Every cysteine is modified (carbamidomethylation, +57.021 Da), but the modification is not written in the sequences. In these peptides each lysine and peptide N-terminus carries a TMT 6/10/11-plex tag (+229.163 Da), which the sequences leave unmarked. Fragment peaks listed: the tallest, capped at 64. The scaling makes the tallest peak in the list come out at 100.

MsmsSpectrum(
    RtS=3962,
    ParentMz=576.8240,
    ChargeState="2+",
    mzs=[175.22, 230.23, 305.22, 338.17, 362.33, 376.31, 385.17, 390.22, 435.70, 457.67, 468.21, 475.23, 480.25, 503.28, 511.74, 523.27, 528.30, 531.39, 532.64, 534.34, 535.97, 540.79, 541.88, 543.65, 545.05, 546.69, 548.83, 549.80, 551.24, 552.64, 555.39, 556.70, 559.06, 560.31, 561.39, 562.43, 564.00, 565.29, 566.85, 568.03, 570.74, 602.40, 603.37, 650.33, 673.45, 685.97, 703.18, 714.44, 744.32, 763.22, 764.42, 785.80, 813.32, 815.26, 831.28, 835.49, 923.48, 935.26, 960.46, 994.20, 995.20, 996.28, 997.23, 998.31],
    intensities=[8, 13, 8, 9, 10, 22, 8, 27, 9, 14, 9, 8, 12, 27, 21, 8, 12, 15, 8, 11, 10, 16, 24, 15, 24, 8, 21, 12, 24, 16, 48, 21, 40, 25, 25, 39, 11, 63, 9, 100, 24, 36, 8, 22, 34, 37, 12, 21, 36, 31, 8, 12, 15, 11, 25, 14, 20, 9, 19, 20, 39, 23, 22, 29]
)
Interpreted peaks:
175.22 y1
305.22 y2-NH3
390.22 b1
475.23 a2
480.25 y4
503.28 b2
551.24 y5
568.03 p-H2O^2
602.40 b3
603.37 b3 M+1
650.33 y6
673.45 b4
744.32 b5
763.22 y7
764.42 y7 M+1
813.32 b6-H2O
831.28 b6
960.46 b7-H2O
Top candidate: CLVAASFR (prob. 0.99)
Mods: only the fixed ones
Molecular formula: C48[13C]4H86N13[15N]O13S
Calculated mass: 1151.6324 Da
Mass error: +0.9 ppm
Bonds covered: 7 of 7
Source protein: Phospholipid-transporting ATPase ABCA3 (ABCA3, Q99758)
Residues: 1023-1030
Taxon: Homo sapiens

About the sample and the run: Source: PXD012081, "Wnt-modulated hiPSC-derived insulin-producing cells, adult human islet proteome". The sample originates from Homo sapiens. The sample: run type: fraction series; material: hiPSC-derived pancreatic endocrine cells and adult pancreatic islets (mixed in TMT pool); extract: basic pH reversed-phase peptide fraction. enzyme=trypsin. Instrument: Orbitrap Fusion (fragmentation by CID). Fragment masses are of low resolution, good to about 0.5 m/z.